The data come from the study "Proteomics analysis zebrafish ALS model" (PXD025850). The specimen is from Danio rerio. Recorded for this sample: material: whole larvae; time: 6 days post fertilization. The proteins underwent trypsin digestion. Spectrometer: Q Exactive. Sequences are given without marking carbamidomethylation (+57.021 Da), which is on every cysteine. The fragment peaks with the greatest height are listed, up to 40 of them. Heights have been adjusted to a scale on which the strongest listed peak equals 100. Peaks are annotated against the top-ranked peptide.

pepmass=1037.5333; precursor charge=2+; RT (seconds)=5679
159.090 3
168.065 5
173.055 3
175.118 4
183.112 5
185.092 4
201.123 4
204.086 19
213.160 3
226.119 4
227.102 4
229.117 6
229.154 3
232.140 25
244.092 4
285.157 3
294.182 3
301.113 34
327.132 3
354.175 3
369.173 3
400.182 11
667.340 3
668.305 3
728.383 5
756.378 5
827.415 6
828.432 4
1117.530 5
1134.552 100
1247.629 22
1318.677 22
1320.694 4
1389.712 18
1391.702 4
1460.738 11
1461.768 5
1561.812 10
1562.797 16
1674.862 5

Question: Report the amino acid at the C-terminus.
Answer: Arginine (R).

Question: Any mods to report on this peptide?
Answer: Nope.

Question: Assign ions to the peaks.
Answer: 175.12 y1 +R, 232.14 y2 +G, 668.31 y6, 1134.55 y11, 1247.63 y12 +L, 1318.68 y13 +A, 1389.71 y14 +A, 1460.74 y15 +A, 1561.81 y16 +T, 1674.86 y17 +L, 173.06 b2 +DG, 301.11 b3 +Q, 400.18 b4 +V, 756.38 b8, 827.42 b9 +A, 1117.53 y11-NH3, 667.34 b7-H2O, 183.11 int(IS-H2O), 201.12 int(IS), 213.16 int(VL), 226.12 int(PGA), 285.16 int(GQV), 354.18 int(PGAQ)

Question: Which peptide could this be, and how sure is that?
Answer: DGQVLTAAALPGAQISFSDGR
How sure: 99%

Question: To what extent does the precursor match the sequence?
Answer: Theory gives m/z 1037.5318; the error is then +1.4 ppm.

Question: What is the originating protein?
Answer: Titin isoform X1 (ttn.2, A0AC58GHF7), residues 42 to 62; the same sequence is also encoded elsewhere (other genes: 1).